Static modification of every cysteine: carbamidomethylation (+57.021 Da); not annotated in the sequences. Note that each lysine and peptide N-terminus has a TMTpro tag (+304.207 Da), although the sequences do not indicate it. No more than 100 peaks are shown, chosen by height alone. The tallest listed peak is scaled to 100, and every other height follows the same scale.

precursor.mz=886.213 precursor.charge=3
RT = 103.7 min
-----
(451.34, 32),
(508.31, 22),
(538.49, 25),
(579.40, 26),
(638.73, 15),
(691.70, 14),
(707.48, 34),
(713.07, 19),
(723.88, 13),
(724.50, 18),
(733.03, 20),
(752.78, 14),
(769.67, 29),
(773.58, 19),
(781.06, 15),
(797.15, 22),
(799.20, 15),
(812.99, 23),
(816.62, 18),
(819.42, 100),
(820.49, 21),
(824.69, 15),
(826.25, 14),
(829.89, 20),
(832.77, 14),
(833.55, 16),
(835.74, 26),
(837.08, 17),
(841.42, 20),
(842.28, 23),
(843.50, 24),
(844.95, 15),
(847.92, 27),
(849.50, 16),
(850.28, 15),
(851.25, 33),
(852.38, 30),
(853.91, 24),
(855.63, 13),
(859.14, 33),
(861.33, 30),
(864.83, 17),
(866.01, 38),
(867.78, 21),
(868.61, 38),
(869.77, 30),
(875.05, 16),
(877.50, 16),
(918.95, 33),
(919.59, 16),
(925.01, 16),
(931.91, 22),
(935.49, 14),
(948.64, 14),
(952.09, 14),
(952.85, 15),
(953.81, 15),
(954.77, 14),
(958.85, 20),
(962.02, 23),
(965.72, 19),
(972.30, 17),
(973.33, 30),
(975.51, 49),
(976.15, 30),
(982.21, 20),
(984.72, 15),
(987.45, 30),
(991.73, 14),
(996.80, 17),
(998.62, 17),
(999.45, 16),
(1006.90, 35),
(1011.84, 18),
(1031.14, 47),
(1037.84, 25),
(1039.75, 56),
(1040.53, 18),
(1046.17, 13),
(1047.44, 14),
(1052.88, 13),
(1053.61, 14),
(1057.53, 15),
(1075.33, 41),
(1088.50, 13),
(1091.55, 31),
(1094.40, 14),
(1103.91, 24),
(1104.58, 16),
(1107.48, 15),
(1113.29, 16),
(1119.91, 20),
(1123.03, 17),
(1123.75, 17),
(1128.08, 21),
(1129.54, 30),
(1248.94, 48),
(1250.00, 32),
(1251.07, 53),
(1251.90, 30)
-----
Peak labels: 451.34 is y1, 508.31 is y2, 579.40 is y3, 707.48 is y4, 877.50 is y6, 733.03 is b8++, 826.25 is b9++, 918.95 is b11++, 975.51 is b12++, 1039.75 is b13++, 1075.33 is b14++, 1103.91 is b15++, 1006.90 is y13++ or y7
Peptide: ILIKLSSTWEGIQAGK
P(correct): 99%
Modifications: only the fixed ones
Elemental formula: C104[13C]21H209N23[15N]6O32
Calculated mass: 2655.6145 Da
Cleavages seen: 8 of 15
Observed mass: 2655.617 Da
Order not shown by the fragments: I1-T8

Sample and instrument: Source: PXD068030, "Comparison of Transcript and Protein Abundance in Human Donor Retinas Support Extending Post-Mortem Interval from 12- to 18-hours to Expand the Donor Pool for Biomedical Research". Sample: Homo sapiens. Experimental condition: material: retina (macular punch inferior to fovea); mixed in multiplex: post-mortem interval 12 h and 18 h, 7 donors; fraction: high pH fraction 50% acetonitrile. Proteolysis: trypsin. Data were collected with CID fragmentation on Orbitrap Eclipse. Fragment m/z values are accurate only to about 0.5.